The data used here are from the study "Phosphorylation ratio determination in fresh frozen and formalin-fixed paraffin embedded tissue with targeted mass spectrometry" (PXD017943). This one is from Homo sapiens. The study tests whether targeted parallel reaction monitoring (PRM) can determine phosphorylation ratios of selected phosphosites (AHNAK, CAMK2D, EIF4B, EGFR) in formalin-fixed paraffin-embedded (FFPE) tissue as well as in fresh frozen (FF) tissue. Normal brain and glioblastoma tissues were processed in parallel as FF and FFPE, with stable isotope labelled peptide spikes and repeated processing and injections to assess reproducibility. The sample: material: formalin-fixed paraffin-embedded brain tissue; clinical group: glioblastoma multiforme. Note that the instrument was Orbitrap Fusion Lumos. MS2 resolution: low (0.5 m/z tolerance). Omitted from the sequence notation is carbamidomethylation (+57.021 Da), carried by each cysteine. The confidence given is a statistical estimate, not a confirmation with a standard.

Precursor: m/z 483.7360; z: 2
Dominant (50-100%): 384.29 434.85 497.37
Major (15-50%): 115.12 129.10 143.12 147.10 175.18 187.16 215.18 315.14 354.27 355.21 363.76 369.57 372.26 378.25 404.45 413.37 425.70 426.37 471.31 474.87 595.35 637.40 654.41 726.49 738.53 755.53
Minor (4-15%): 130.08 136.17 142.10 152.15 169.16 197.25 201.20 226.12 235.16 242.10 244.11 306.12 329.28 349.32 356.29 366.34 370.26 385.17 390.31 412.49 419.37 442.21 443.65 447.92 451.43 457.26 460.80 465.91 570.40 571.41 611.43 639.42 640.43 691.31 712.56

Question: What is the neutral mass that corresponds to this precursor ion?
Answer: Evaluating 2 × (m/z − 1.00728) gives 965.457 Da.

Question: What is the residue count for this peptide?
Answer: 8 amino acid residues.

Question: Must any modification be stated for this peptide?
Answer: Yes - phosphorylation on S4.

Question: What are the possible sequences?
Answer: LTNS[Phospho]VQPK [0.95]

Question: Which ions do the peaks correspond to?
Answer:
- 129.10: y1-H2O
- 147.10: y1
- 187.16: a2
- 197.25: b2-H2O
- 215.18: b2
- 226.12: y2-H2O
- 244.11: y2
- 329.28: b3
- 354.27: y3-H2O
- 372.26: y3
- 434.85: p-H3PO4++
- 471.31: y4
- 474.87: p-H2O++
- 497.37: b5-H3PO4
- 595.35: b5
- 654.41: y6-H3PO4
- 755.53: y7-H3PO4

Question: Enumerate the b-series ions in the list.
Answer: b2, b3 and b5.

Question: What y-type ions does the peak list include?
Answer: y1, y2, y3 and y4.